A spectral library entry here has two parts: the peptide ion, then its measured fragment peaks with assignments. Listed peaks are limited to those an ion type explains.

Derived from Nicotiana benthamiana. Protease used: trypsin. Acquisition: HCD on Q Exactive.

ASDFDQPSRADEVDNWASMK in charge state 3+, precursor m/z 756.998
1265.550; 6% "y11"
1099.474; 11% "y19++"
1079.483; 9% "y9"
1055.958; 38% "y18++"
998.445; 41% "y17++"
950.441; 15% "y8"
924.910; 53% "y16++"
867.397; 38% "y15++"
858.886; 28% "y15-NH3++"
858.398; 12% "y15-H2O++"
803.368; 100% "y14++"
794.863; 9% "y14-NH3++"
794.367; 8% "y14-H2O++"
736.342; 18% "y6"
656.297; 9% "internal-PSRADE"
622.297; 8% "y5"
536.196; 7% "b5"
436.222; 12% "y4"
378.128; 6% "internal-DFD"
365.184; 18% "y3"
278.152; 9% "y2"
274.102; 27% "b3"
256.092; 26% "b3-H2O"
159.091; 14% "imm W"
159.076; 22% "b2"
Est. probability: 0.99

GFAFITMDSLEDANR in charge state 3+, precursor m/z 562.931
1151.503; 20% "y10"
1050.443; 20% "y9"
919.407; 37% "y8"
902.397; 6% "y8-NH3"
901.406; 8% "y8-H2O"
804.381; 33% "y7"
786.368; 7% "y7-H2O"
717.347; 23% "y6"
604.267; 100% "y5"
587.247; 6% "y5-NH3"
586.256; 17% "y5-H2O"
475.225; 60% "y4"
433.244; 59% "internal-AFIT"
423.202; 12% "b4"
395.207; 7% "a4"
360.198; 41% "y3"
343.172; 7% "y3-NH3"
276.134; 37% "b3"
238.118; 8% "y4++"
205.098; 55% "b2"
187.087; 7% "b2-H2O"
177.102; 64% "a2"
175.119; 43% "y1"
158.092; 8% "y1-NH3"
Est. probability: 0.99